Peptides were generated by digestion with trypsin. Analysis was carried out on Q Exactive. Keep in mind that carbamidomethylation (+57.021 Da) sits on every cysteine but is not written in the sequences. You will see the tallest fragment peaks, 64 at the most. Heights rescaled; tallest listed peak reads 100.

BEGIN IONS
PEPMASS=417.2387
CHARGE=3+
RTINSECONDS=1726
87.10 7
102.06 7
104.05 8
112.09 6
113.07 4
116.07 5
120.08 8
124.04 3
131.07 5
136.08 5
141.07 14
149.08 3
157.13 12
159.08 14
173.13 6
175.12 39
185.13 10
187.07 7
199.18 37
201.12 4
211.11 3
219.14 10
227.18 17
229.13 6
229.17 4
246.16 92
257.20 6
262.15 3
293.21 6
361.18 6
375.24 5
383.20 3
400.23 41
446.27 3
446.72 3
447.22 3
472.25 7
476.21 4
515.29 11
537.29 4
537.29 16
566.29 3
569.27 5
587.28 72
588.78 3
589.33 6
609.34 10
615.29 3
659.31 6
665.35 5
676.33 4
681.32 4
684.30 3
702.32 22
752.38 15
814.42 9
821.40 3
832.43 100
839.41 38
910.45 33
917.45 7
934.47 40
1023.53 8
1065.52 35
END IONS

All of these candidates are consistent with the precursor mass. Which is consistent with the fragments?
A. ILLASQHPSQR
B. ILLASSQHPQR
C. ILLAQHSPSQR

B

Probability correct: 99%
Annotation:
m/z 112.09: immonium R-NH3
m/z 175.12: y1
m/z 199.18: a2
m/z 227.18: b2
m/z 383.20: y3-NH3
m/z 400.23: y3
m/z 446.72: y8-H2O(2+)
m/z 447.22: y8-NH3(2+)
m/z 537.29: y4
m/z 665.35: y5
m/z 752.38: y6
m/z 821.40: y7-H2O
m/z 839.41: y7
m/z 910.45: y8
m/z 1023.53: y9